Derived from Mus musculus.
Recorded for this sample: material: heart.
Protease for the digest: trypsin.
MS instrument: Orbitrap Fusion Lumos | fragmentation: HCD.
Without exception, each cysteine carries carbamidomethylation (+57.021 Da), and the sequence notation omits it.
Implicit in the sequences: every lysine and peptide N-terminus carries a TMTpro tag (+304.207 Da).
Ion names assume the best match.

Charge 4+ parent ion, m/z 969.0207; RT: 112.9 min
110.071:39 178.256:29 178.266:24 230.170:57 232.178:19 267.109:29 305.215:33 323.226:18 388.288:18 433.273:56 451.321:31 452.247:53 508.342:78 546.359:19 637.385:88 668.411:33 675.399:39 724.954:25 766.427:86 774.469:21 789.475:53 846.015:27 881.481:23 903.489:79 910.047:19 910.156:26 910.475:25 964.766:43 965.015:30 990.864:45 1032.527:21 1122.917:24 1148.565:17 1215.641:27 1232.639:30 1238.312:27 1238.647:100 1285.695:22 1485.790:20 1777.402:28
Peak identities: 637.385 -> y3; 766.427 -> y4; 903.489 -> y5; 508.342 -> y2; 433.273 -> b1; 452.247 -> y5++; 789.475 -> b8++; 990.864 -> y21+++; 964.766 -> p-NH3++++; 675.399 -> b3; 110.071 -> H immonium; 305.215 -> whole tag; 668.411 -> b6++; 451.321 -> y1; 965.015 -> p-NH3++++ M+1; 1232.639 -> y8; 267.109 -> int(EH); 846.015 -> b9++; 724.954 -> b7++; 1285.695 -> b17++; 1032.527 -> y6; 774.469 -> b4; 1485.790 -> b21++; 546.359 -> b2; 910.047 -> b10++; 1148.565 -> y18++
Match: QLEVEKLELQSALEEAEASLEHEEGK, carrying a sodium ion in place of a proton (+21.982 Da) at an undetermined site
Assignment confidence: 0.90
Protein match: Myosin-6 (Myh6, Q02566)
Location: 1534-1559
Species: Mus musculus
Precursor neutral mass: 3872.054 Da